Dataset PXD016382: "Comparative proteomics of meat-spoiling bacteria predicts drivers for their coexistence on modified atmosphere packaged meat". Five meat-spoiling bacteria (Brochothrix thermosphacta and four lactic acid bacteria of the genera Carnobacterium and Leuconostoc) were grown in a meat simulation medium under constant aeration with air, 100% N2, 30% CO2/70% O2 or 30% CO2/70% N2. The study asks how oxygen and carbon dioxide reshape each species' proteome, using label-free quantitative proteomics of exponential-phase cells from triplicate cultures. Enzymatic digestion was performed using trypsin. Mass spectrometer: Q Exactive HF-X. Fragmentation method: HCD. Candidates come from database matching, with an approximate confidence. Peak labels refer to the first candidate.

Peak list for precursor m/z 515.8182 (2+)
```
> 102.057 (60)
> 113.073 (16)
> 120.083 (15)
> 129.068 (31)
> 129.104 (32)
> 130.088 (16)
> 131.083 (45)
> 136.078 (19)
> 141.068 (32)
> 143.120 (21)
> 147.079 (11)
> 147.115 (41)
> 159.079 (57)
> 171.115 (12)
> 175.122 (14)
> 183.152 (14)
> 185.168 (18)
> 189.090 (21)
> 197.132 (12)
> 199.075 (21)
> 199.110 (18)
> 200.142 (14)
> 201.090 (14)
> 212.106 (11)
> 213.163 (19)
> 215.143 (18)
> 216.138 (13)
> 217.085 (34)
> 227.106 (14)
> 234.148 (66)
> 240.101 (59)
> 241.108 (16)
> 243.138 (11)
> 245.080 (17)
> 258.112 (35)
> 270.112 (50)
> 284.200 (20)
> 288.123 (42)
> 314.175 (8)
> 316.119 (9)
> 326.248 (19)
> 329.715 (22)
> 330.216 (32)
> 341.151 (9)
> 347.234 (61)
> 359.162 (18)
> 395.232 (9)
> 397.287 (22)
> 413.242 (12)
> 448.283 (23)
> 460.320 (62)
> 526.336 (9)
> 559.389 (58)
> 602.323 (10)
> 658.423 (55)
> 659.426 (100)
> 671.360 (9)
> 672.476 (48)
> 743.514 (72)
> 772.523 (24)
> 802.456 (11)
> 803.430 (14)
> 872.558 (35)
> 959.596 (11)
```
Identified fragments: 102.057 (immonium E), 129.104 (y1-H2O), 130.088 (y1-NH3), 131.083 (a2), 141.068 (b2-H2O), 147.115 (y1), 159.079 (b2), 185.168 (internal-LV-CO), 189.090 (internal-SE-CO), 199.075 (internal-SE-H2O), 201.090 (internal-EA), 213.163 (internal-LV), 216.138 (y2-H2O), 217.085 (internal-SE), 234.148 (y2), 270.112 (b3-H2O), 284.200 (internal-ALV), 288.123 (b3), 314.175 (internal-EAL), 326.248 (internal-LVI), 341.151 (b4-H2O), 347.234 (y3), 359.162 (b4), 397.287 (internal-ALVI), 413.242 (internal-EALV), 460.320 (y4), 559.389 (y5), 672.476 (y6), 743.514 (y7), 872.558 (y8), 959.596 (y9)
Peptide call: ASEALVIISK [0.99]
Modified residues: none; Formula: C46H83N11O15; Precursor mass error: +14.4 ppm; Intensity explained: 60%; Observed mass: 1029.622 Da; Residues the ladder does not order: none